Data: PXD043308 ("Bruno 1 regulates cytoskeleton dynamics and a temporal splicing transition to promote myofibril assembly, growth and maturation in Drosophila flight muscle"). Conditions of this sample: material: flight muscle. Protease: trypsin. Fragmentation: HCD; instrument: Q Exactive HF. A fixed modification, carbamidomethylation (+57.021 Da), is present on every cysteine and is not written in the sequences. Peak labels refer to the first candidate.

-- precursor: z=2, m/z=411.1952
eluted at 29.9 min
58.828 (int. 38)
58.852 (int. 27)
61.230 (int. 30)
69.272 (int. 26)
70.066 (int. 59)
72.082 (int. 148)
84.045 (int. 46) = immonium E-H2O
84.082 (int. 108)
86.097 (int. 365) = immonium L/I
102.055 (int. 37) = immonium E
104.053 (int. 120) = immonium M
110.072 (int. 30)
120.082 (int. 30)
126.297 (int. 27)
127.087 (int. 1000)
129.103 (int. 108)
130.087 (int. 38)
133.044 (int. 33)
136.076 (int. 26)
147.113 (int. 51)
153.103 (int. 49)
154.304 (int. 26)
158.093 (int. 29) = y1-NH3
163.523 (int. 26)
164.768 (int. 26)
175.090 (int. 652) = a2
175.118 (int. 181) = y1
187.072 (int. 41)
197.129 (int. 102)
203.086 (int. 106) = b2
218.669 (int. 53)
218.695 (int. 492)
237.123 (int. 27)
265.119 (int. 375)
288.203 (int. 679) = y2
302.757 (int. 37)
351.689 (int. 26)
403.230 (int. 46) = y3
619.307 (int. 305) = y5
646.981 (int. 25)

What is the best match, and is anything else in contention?
AMSEDLR (good, 85%)

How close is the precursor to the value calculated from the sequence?
The calculated m/z equals 411.1947; accordingly, the error equals +1.1 ppm.